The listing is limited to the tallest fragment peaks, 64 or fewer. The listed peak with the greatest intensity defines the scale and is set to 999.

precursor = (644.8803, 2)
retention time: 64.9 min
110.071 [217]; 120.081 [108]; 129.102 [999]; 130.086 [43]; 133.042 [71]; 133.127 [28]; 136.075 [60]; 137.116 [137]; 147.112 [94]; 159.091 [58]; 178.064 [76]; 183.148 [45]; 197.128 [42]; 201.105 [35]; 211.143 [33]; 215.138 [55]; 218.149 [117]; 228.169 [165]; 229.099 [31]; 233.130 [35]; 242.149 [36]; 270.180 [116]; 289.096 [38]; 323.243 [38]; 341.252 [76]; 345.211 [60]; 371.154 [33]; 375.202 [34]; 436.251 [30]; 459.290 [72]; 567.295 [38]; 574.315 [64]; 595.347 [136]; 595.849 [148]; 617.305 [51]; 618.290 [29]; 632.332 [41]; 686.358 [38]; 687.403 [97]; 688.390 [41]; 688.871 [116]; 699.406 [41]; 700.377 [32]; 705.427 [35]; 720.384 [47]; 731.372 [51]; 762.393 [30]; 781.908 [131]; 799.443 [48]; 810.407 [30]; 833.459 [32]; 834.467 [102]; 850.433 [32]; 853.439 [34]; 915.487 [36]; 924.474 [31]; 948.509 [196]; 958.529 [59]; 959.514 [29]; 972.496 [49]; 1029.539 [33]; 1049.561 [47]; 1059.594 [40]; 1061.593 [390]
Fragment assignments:
y(1) +K: 147.112
y(2) +A: 218.149
y(4) +QI: 459.290
y(5) +D: 574.315
y(6) +L: 687.403
y(7) +F: 834.467
y(8) +N: 948.509
y(9) +L: 1061.593
y(10)^2+ +K: 595.347
b(2) +VK: 228.169
b(3) +L: 341.252
b(8): 958.529
y(1)-18: 129.102
y(1)-17: 130.086
b(2)-17: 211.143
b(3)-18: 323.243
internal LNF: 375.202
immonium F: 120.081
y(10)^2+ iso1: 595.849
ID: VKLNFLDQIAK (0.99)
Molecular formula: C60H101N15O16
Precursor error: -7.0 ppm
Matched intensity: 56%
Backbone bonds with an ion: 10 of 10
Protein: Lysine-specific demethylase 5B (KDM5B, Q9UGL1)
Protein's organism: Homo sapiens

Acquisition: Sample organism: Homo sapiens. Recorded for this sample: extract: whole proteome; method: triplex SILAC (light/medium/heavy), basic reversed-phase fractionation, Q Exactive; silac mix: light lenalidomide 1 uM, medium lenalidomide 10 uM, heavy DMSO; fraction: 23. Proteins were digested with trypsin. Fragmentation method: HCD.